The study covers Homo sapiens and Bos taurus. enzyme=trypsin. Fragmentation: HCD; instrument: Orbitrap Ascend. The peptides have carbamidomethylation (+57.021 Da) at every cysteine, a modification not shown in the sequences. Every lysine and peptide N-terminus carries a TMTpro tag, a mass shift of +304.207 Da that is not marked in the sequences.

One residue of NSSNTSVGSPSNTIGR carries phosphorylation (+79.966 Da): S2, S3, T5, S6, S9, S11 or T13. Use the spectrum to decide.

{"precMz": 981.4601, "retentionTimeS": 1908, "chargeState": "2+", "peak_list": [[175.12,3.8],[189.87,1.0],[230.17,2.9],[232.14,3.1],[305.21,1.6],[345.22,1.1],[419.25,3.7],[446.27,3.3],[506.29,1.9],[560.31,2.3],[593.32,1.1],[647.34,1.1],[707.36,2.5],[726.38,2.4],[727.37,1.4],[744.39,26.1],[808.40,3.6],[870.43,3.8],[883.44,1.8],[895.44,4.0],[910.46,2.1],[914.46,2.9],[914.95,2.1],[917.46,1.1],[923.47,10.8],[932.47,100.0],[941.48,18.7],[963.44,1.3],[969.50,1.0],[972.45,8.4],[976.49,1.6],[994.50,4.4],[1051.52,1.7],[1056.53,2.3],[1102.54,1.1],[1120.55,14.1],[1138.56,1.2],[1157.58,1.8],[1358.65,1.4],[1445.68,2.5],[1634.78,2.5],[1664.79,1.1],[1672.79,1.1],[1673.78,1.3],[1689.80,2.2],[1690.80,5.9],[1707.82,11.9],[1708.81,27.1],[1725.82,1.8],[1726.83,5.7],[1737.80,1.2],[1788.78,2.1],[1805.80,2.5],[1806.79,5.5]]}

The modification resides on S9; written in full, NSSNTSVGS[Phospho]PSNTIGR. The assignment to S9 agrees with y6 at 647.34 and y7 at 744.39, while the assignment to S11 does not. Agreement with b6 at 895.44, b7 at 994.50 and b8 at 1051.52 is found for S9 but not for S6. Evidence: b5 at 808.40, b6 at 895.44 and b7 at 994.50. Fits S9. Does not fit T5.

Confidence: 99%
Assigned peaks: y1 175.12; y2 232.14; intact tag 305.21; y3 345.22; b1 419.25; y4 446.27; b2 506.29; y5 560.31; b3 593.32; y6 647.34; b4 707.36; y7-H2O 726.38; y7-NH3 727.37; y7 744.39; b5 808.40; y9-H3PO4 870.43; b6 895.44; prec-H3PO4++ 932.47; y10-H3PO4 969.50; prec-H2O++ 972.45; b7-H2O 976.49; b7 994.50; b8 1051.52; y11-H3PO4 1056.53; b9-H3PO4 1120.55; y12-H3PO4 1157.58; y14-H3PO4 1358.65; y15-H3PO4 1445.68